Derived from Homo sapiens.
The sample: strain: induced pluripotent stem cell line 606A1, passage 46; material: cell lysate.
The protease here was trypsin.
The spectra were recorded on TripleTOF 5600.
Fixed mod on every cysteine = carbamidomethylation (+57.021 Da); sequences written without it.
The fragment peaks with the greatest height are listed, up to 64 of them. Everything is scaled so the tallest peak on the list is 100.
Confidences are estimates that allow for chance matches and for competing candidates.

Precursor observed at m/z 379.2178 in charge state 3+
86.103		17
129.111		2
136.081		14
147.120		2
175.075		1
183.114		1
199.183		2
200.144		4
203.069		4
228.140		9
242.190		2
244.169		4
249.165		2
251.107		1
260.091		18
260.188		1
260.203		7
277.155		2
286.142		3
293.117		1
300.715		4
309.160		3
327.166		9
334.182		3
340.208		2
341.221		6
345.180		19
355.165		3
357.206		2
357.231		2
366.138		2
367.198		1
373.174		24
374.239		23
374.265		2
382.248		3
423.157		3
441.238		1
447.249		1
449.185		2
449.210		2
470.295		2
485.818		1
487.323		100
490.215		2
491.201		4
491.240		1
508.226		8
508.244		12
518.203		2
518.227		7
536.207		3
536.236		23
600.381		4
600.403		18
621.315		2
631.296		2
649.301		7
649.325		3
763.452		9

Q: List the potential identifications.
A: SDGIYIINLK [90%]

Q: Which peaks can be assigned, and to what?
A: 260.203 [y(2)] | 374.239 [y(3)] | 487.323 [y(4)] | 244.169 [y(4)^2+] | 600.403 [y(5)] | 300.715 [y(5)^2+] | 382.248 [y(6)^2+] | 203.069 [b(2)] | 260.091 [b(3)] | 373.174 [b(4)] | 536.236 [b(5)] | 649.325 [b(6)] | 242.190 [y(2)-18] | 470.295 [y(4)-17] | 355.165 [b(4)-18] | 518.227 [b(5)-18] | 631.296 [b(6)-18] | 175.075 [a(2)] | 345.180 [a(4)] | 508.244 [a(5)] | 277.155 [internal IY] | 286.142 [internal DGI] | 341.221 [internal IIN]

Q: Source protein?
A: Small ribosomal subunit protein uS2B (RPSA2, A0A8I5KQE6), residues 43 to 52 (shared; other genes: 1).

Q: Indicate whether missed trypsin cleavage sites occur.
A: The peptide contains none.